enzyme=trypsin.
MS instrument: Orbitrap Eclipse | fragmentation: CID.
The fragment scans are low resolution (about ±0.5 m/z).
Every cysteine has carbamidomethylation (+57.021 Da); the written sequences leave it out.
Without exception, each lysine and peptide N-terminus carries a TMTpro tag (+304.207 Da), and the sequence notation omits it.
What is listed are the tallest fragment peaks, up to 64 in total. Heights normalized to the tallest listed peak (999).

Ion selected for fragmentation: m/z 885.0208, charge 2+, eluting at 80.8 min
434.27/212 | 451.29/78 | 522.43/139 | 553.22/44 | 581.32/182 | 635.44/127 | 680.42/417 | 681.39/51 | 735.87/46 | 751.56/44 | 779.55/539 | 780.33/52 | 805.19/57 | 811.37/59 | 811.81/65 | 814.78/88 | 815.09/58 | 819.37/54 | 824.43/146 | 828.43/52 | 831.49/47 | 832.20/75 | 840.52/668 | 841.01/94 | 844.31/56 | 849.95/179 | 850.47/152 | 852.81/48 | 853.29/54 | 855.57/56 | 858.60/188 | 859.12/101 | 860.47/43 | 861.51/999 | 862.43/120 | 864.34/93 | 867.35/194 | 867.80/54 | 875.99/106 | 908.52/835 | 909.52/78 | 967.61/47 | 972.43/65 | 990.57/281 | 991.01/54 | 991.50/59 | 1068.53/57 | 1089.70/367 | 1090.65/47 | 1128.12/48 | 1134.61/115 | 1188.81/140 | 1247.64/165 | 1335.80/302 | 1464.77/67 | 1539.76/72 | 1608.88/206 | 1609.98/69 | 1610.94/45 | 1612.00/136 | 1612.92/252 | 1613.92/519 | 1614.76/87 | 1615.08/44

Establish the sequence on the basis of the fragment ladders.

The uncharged mass of the precursor at m/z 885.0208 (2+) is 1768.027 Da.

y ladder (C-terminus first), start = water + proton (19.018):
y2 522.43: +503.41 = possibly A + K(+304.21) (order not shown)
y3 635.44: +113.01 = L/I
y5 861.51: +226.07 = possibly E + P, or L/I + L/I (order not shown)
y6 990.57: +129.06 = E
y7 1089.70: +99.13 = V
y8 1188.81: +99.11 = V
y9 1335.80: +146.99 = F
Delta mass, final y ion to intact peptide (MH+): 433.23 = E with the terminal +304.21

b fragments, read from the N-terminus, starting with one proton (1.007):
b1 434.27: +433.26 = E with the terminal +304.21
b2 581.32: +147.05 = F
b3 680.42: +99.10 = V
b4 779.55: +99.13 = V
b5 908.52: +128.97 = E
b7 1134.61: +226.09 = possibly E + P, or L/I + L/I (order not shown)
b8 1247.64: +113.03 = L/I
The gap from the last b ion to the whole peptide (MH+, less water) is 503.38, which corresponds to possibly A + K(+304.21) (order not shown)

Result: EFVVE[226.09 Da]L[503.41 Da], incomplete where a mass is shown. Any L could be I.

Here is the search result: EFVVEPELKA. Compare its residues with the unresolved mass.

226.09: PE, 226.095 by calculation
503.41: K(tmtpro)A, 503.339 by calculation
Calculated mass 1768.027 Da; observed 1768.027 Da.

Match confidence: very high
Peak identities: b1 = 434.27, y2 = 522.43, a2 = 553.22, b2 = 581.32, y3 = 635.44, b3 = 680.42, b3 M+1 = 681.39, a4 = 751.56, b4 = 779.55, b9(2+) = 840.52, y5 = 861.51, y5 M+1 = 862.43, prec-H2O(2+) = 875.99, b5 = 908.52, b5 M+1 = 909.52, y6 = 990.57, y7 = 1089.70, y7 M+1 = 1090.65, b7 = 1134.61, y8 = 1188.81, b8 = 1247.64, y9 = 1335.80